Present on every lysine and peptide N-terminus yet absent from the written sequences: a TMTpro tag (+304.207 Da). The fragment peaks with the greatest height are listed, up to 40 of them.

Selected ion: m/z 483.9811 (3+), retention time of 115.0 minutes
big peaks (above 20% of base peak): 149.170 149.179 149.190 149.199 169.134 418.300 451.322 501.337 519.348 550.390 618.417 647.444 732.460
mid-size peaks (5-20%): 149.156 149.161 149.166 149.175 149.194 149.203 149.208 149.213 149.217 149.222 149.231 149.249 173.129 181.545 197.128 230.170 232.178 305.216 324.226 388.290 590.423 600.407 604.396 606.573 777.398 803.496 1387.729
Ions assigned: int PV-CO 169.13 | int PV 197.13 | whole tag 305.22 | y3²⁺ 324.23 | b1 418.30 | y1 451.32 | b2-H2O 501.34 | b2 519.35 | y2 550.39 | a3 590.42 | b3-H2O 600.41 | b3 618.42 | y3 647.44 | b4 732.46 | b5 803.50
ID: LTVNAPVK
How sure: almost certain
Calculated mass: 1448.9212 Da | Precursor error: +0.2 ppm | Explained intensity: 55% | Source protein: A-kinase anchor protein SPHKAP (Sphkap, Q6NSW3) | Taxon: Mus musculus | Neutral mass: 1448.921 Da

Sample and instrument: The sample was prepared from Mus musculus. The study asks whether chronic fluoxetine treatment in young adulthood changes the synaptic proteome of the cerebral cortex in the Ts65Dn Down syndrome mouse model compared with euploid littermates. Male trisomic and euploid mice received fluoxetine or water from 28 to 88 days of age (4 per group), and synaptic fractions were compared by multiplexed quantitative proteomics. Sample details: strain: Ts65Dn x B6C3F1 offspring; material: cerebral cortex synaptic fraction; extract: Triton-insoluble synaptic fraction. Digestion enzyme: trypsin. These spectra were measured on Orbitrap Fusion.